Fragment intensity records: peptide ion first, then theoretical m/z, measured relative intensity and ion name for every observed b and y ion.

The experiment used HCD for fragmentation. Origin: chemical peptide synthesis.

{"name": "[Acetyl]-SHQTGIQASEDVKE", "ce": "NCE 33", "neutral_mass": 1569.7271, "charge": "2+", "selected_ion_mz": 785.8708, "msms": [[148.0604,20,"y1"],[267.1088,649,"b2"],[276.1554,999,"y2"],[375.2238,310,"y3"],[395.1674,799,"b3"],[397.6932,70,"b7²⁺"],[433.2118,70,"b8²⁺"],[490.2508,120,"y4"],[496.2150,340,"b4"],[553.2365,519,"b5"],[619.2933,70,"y5"],[648.2968,90,"b12²⁺"],[666.3206,500,"b6"],[706.3254,130,"y6"],[712.3442,40,"b13²⁺"],[721.3495,130,"y13²⁺"],[777.3625,300,"y7"],[794.3792,340,"b7"],[865.4163,260,"b8"],[905.4211,110,"y8"],[952.4483,60,"b9"],[1018.5051,50,"y9"],[1075.5266,200,"y10"],[1081.4908,50,"b10"],[1176.5742,280,"y11"],[1196.5178,450,"b11"],[1295.5862,130,"b12"],[1304.6328,70,"y12"]]}

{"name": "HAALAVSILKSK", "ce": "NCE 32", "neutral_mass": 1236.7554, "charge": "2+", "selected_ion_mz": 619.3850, "msms": [[147.1128,276,"y1"],[209.1033,999,"b2"],[234.1448,253,"y2"],[280.1404,264,"b3"],[362.2398,149,"y3"],[393.2245,218,"b4"],[464.2616,138,"b5"],[475.3239,103,"y4"],[546.3322,115,"b11²⁺"],[563.3300,126,"b6"],[650.3621,115,"b7"],[675.4399,126,"y6"],[763.4461,149,"b8"],[774.5084,92,"y7"],[845.5455,218,"y8"],[876.5302,207,"b9"],[958.6295,207,"y9"],[1029.6666,586,"y10"],[1100.7037,230,"y11"]]}

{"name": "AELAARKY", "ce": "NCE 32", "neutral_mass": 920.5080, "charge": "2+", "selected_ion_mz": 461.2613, "msms": [[182.0812,40,"y1"],[201.0870,609,"b2"],[304.6794,70,"y5²⁺"],[310.1761,40,"y2"],[314.1711,100,"b3"],[361.2214,270,"y6²⁺"],[425.7427,60,"y7²⁺"],[466.2773,60,"y3"],[537.3143,360,"y4"],[608.3515,999,"y5"],[612.3464,10,"b6"],[721.4355,909,"y6"],[740.4413,20,"b7"],[850.4781,60,"y7"]]}

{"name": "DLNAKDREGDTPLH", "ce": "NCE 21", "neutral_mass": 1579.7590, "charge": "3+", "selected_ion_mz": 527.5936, "msms": [[156.0768,849,"y1"],[229.1183,120,"b2"],[343.1612,100,"b3"],[366.2136,30,"y3"],[407.2143,20,"b7²⁺"],[414.1983,70,"b4"],[462.7303,120,"y8²⁺"],[467.2613,120,"y4"],[471.7356,40,"b8²⁺"],[500.2463,30,"b9²⁺"],[520.2438,140,"y9²⁺"],[557.7598,270,"b10²⁺"],[584.2913,170,"y10²⁺"],[608.2836,60,"b11²⁺"],[619.8098,220,"y11²⁺"],[656.8101,60,"b12²⁺"],[657.3203,80,"b6"],[676.8313,519,"y12²⁺"],[713.3521,999,"b13²⁺"]]}

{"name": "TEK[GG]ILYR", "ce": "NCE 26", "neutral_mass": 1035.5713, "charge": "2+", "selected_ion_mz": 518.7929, "msms": [[175.1190,340,"y1"],[231.0975,360,"b2"],[338.1823,500,"y2"],[403.7478,490,"y5²⁺"],[451.2664,539,"y3"],[468.2691,150,"y6²⁺"],[473.2354,430,"b3"],[564.3504,769,"y4"],[586.3195,160,"b4"],[699.4036,120,"b5"],[806.4883,999,"y5"],[862.4669,50,"b6"]]}

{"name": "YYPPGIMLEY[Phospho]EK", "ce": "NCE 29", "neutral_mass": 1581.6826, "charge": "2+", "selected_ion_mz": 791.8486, "msms": [[147.1128,10,"y1"],[327.1339,40,"b2"],[519.1851,20,"y3"],[580.2589,80,"y9²⁺"],[628.7853,999,"y10²⁺"],[648.2277,10,"y4"],[761.3117,20,"y5"],[892.3522,30,"y6"],[1062.4578,30,"y8"],[1159.5105,80,"y9"],[1256.5632,60,"y10"]]}

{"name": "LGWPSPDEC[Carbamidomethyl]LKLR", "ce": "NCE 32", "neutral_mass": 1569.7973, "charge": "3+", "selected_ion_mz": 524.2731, "msms": [[171.1128,30,"b2"],[175.1190,60,"y1"],[288.2030,40,"y2"],[357.1921,60,"b3"],[409.7313,40,"y6²⁺"],[416.2980,40,"y3"],[467.2448,40,"y7²⁺"],[515.7711,999,"y8²⁺"],[529.3820,30,"y4"],[559.2872,310,"y9²⁺"],[607.8135,619,"y10²⁺"],[689.4127,60,"y5"],[700.8532,20,"y11²⁺"],[729.3639,20,"y12²⁺"],[818.4553,80,"y6"],[933.4822,80,"y7"],[1030.5350,240,"y8"],[1117.5670,70,"y9"],[1214.6198,20,"y10"]]}

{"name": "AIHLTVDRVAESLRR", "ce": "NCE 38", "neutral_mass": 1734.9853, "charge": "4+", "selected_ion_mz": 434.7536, "msms": [[175.1190,979,"y1"],[185.1284,50,"b2"],[222.6557,30,"y3²⁺"],[266.1717,410,"y4²⁺"],[322.1874,220,"b3"],[329.5333,320,"y8³⁺"],[330.6930,30,"y5²⁺"],[331.2201,20,"y2"],[366.2116,160,"y6²⁺"],[367.8756,30,"y9³⁺"],[400.8984,70,"y10³⁺"],[415.7458,250,"y7²⁺"],[434.5810,719,"y11³⁺"],[472.2757,999,"y12³⁺"],[493.7963,120,"y8²⁺"],[517.9620,100,"y13³⁺"],[521.2985,50,"b14³⁺"],[531.3362,50,"y4"],[551.3098,70,"y9²⁺"],[600.8440,100,"y10²⁺"],[603.3355,20,"b11²⁺"],[651.3679,310,"y11²⁺"],[660.3787,20,"y5"],[707.9099,110,"y12²⁺"],[731.4158,30,"y6"],[830.4843,20,"y7"],[1101.6123,10,"y9"]]}

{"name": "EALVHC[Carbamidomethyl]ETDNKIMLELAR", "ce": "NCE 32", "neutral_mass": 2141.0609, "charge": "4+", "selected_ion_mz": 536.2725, "msms": [[175.1190,270,"y1"],[180.1237,20,"y3²⁺"],[201.0870,70,"b2"],[246.1561,310,"y2"],[301.1870,20,"y5²⁺"],[359.2401,639,"y3"],[423.2493,20,"y7²⁺"],[487.2968,20,"y8²⁺"],[488.2827,789,"y4"],[544.3182,170,"y9²⁺"],[577.2835,270,"y14³⁺"],[601.3668,649,"y5"],[601.8317,120,"y10²⁺"],[610.3063,140,"y15³⁺"],[648.0010,70,"y16³⁺"],[652.3556,120,"y11²⁺"],[732.4073,999,"y6"],[796.8922,220,"y13²⁺"],[845.4913,470,"y7"],[865.4216,80,"y14²⁺"],[1169.4891,50,"b10"]]}

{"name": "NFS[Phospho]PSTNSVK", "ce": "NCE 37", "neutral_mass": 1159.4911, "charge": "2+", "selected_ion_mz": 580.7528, "msms": [[147.1128,779,"y1"],[262.1186,140,"b2"],[333.2133,180,"y3"],[447.2562,160,"y4"],[548.3038,260,"y5"],[635.3359,420,"y6"],[732.3887,999,"y7"]]}